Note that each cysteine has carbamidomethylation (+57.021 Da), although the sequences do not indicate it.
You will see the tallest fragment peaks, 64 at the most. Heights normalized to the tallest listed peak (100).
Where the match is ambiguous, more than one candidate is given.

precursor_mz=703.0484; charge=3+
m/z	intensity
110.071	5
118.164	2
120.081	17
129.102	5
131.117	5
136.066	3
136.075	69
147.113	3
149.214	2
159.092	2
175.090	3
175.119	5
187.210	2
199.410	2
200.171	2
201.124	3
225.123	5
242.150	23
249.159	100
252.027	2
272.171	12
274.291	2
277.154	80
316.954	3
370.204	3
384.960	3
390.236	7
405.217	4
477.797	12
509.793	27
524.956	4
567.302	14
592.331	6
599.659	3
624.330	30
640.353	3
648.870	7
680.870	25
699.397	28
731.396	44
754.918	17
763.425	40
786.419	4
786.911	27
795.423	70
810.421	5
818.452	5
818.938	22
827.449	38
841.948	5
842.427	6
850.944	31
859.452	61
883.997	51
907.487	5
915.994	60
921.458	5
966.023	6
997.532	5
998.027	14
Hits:
* LYLQQTLNDTVGRKIVMD | 0.90
Mods: none; Elemental formula: C92H155N25O29S; Mass error: +4.3 ppm; Intensity explained: 66%; Bonds covered: 10 of 17; Source protein: Hypoxia-inducible factor 1-alpha inhibitor (HIF1AN, Q9NWT6); Residues: 144-161; Species: Homo sapiens; Precursor neutral mass: 2106.123 Da; Residues whose order the peaks leave open: T10-V11, G12-D18
Annotation: 136.075: immonium Y, 201.124: internal TV, 242.150: internal LQ, 249.159: a2, 277.154: b2, 390.236: b3, 405.217: internal YLQ, 509.793: y9^2, 567.302: y10^2, 624.330: y11^2, 680.870: y12^2, 731.396: y13^2, 786.419: y14-H2O^2, 786.911: y14-NH3^2, 795.423: y14^2, 818.452: y7, 850.944: y15-NH3^2, 859.452: y15^2, 907.487: y16-NH3^2, 915.994: y16^2, 997.532: y17^2

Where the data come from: Sample organism: Homo sapiens. Method used for fragmentation: HCD.